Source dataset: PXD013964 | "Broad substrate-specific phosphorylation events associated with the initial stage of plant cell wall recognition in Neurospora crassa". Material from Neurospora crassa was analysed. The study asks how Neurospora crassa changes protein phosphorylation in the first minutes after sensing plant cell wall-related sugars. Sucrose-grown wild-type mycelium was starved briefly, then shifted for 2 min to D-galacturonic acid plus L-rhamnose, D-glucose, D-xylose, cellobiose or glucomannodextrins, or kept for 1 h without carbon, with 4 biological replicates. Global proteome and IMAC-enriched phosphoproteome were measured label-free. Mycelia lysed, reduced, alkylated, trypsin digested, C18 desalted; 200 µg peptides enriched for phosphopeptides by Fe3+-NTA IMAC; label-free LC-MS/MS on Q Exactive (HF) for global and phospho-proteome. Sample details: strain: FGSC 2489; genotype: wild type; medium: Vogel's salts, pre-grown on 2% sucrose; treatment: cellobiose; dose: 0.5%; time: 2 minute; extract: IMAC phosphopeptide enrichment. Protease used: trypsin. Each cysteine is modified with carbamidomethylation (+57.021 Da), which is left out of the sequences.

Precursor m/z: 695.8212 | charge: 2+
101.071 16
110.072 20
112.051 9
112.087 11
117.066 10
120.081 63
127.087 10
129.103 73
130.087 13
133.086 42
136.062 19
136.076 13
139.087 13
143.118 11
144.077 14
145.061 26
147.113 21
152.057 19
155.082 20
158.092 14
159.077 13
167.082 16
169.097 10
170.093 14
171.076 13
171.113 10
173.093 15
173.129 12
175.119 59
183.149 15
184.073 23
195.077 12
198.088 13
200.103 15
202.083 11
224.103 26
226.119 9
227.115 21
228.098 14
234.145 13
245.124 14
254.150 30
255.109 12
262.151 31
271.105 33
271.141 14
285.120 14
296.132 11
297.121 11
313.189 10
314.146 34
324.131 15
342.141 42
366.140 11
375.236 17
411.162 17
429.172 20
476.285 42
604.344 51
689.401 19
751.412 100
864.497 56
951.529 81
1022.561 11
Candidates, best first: {"SGGS[+79.9663]ASLFQTLSR": 0.95}
Elemental formula: C55H92N17O23P
Calculated monoisotopic mass: 1389.6290 Da
Matched intensity: 51%
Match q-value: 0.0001
From protein: Phosphoinositide phospholipase C (plc-1, Q7SBR2)
Residues: 258-270
Organism: Neurospora crassa
Observed mass: 1389.628 Da
Order taken from the database: S1-G2
Peak annotations: [(751.412, "y6"), (951.529, "y8"), (120.081, "immonium F"), (175.119, "y1"), (864.497, "y7"), (604.344, "y5"), (342.141, "b5-H3PO4"), (476.285, "y4"), (271.105, "b4-H3PO4"), (262.151, "y2"), (145.061, "b2"), (184.073, "b3-H2O"), (429.172, "b6-H3PO4"), (375.236, "y3"), (101.071, "immonium Q"), (245.124, "y2-NH3"), (158.092, "y1-NH3"), (159.077, "int AS"), (202.083, "b3"), (1022.561, "y9"), (112.087, "immonium R-NH3"), (117.066, "a2")]